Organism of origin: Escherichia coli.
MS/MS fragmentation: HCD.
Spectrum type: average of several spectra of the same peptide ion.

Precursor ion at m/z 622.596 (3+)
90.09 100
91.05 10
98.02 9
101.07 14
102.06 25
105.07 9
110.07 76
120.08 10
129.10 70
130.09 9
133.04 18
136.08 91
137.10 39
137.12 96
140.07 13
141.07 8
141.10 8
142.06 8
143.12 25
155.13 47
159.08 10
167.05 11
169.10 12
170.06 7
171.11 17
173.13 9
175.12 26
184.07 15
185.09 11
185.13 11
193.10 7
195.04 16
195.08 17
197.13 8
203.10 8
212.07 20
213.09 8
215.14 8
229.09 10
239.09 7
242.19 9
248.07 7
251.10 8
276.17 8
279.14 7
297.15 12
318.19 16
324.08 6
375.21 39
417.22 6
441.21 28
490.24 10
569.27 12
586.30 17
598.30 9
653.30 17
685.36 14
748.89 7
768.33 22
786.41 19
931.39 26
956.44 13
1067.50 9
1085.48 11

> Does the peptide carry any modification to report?
Yes, namely carbamidomethylation on C7 and a heavy SILAC label on K15.

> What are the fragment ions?
ion	m/z
imm E	102.06
imm C(cam)	133.04
imm Y	136.08
y1-H2O	137.12
y1	155.13
b2-NH3	212.07
b2	229.09
y2	318.19
y3	375.21
y4	490.24
y5	653.30
y6	768.33
y7	931.39

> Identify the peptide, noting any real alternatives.
NNETTSC(cam)KYDYDGYK(+8)
Probability correct: 0.99
Alternative assignments: nothing close

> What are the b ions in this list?
b2.